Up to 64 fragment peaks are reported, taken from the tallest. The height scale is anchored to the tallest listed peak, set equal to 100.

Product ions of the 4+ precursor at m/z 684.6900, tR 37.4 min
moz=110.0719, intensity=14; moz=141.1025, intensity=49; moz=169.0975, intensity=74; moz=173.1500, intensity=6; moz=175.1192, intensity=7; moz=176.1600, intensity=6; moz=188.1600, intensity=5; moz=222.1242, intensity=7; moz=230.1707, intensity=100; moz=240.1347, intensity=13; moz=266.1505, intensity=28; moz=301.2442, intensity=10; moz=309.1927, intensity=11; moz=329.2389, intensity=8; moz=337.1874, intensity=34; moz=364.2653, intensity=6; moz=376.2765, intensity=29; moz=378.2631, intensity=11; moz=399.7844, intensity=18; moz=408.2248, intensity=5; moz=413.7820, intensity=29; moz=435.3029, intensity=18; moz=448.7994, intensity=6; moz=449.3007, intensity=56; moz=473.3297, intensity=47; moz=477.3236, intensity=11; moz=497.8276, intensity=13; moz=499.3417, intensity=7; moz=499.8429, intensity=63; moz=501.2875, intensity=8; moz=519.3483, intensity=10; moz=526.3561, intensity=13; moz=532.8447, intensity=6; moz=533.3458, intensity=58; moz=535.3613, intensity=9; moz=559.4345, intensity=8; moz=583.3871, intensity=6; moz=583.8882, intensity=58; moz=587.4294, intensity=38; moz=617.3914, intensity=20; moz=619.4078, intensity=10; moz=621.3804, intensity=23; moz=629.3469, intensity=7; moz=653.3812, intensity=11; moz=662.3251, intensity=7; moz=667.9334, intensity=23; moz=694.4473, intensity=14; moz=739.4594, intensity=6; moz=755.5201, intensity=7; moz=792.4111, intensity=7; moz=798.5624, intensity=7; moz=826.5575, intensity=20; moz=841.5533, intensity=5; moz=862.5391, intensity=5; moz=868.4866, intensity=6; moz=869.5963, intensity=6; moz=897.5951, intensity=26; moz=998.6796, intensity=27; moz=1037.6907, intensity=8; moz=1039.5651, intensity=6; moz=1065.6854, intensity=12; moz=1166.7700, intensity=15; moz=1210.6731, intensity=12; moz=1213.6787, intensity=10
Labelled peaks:
mz,ion
376.2765,y1
473.3297,y2
998.6796,y5
499.8429,y5(2+)
535.3613,y6(2+)
1166.7700,y7
583.8882,y7(2+)
619.4078,y8(2+)
667.9334,y9(2+)
587.4294,b1
755.5201,b3
378.2631,b3(2+)
826.5575,b4
413.7820,b4(2+)
897.5951,b5
449.3007,b5(2+)
497.8276,b6(2+)
1065.6854,b7
533.3458,b7(2+)
617.3914,b9(2+)
559.4345,a1
798.5624,a4
869.5963,a5
1037.6907,a7
141.1025,internal-PA-CO
169.0975,internal-PA
240.1347,internal-PAA
266.1505,internal-PAP
337.1874,internal-APAP
408.2248,internal-PAAAP
526.3561,internal-PAK[TMT6plex]
694.4473,internal-PAPAK[TMT6plex]
230.1707,cleaved tag
Suggested sequence: [TMT6plex]-K[TMT6plex]PAAAPAPAPAPAPAPAK[TMT6plex]PK[TMT6plex] - 90%
Modified residues: a TMT 6/10/11-plex tag on the N-terminus, a TMT 6/10/11-plex tag on K1, a TMT 6/10/11-plex tag on K18 and a TMT 6/10/11-plex tag on K20; Intensity explained: 77%; Protein's organism: Mus musculus; Neutral mass: 2734.731 Da; Order not shown by the fragments: P2-A3, P8-A9, P10-A11, P16-K18
Probably co-isolated: [TMT6plex]-VGNEYVTK[TMT6plex] (2+), giving y2 477.3236, b4 629.3469, y4 739.4594, b5 792.4111, y7 1039.5651

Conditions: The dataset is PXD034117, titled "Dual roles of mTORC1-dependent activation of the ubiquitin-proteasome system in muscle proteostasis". Species: Mus musculus. Sample conditions: material: skeletal muscle. The sample was digested using trypsin. Mass spectrometer: Q Exactive HF.